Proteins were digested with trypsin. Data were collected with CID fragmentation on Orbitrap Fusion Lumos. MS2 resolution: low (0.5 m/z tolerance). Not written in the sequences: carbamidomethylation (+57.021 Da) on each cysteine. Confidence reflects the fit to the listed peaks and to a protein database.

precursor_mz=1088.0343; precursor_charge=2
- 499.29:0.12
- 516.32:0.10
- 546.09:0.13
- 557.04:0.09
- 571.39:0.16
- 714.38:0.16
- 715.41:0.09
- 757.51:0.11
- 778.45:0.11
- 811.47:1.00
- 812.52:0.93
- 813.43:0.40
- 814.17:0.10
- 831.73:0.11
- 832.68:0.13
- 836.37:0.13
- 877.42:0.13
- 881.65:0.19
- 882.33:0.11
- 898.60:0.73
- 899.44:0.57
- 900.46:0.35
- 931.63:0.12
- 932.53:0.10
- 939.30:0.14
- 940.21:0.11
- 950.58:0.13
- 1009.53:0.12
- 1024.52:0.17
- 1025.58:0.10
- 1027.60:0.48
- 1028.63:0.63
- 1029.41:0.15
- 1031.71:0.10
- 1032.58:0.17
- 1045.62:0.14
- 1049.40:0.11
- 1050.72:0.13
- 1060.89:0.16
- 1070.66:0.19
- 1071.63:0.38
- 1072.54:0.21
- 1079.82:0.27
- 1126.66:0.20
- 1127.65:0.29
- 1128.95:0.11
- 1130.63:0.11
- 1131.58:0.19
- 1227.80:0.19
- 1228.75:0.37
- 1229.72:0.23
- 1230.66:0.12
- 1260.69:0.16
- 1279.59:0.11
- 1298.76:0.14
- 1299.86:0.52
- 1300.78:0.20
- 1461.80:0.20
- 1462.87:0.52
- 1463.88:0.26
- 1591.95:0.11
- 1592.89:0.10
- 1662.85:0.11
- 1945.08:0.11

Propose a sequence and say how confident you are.
#1 LADDVAEYATVESPPKQEGR	almost certain

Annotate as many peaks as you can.
| m/z | ion |
|---|---|
| 714.38 | b7 or y6 |
| 811.47 | y7 |
| 831.73 | y15(2+) |
| 877.42 | b8 |
| 898.60 | y8 |
| 1009.53 | y9-H2O |
| 1027.60 | y9 |
| 1031.71 | y19(2+) |
| 1126.66 | y10 |
| 1130.63 | b11-H2O |
| 1227.80 | y11 |
| 1298.76 | y12 |
| 1461.80 | y13 or b14 |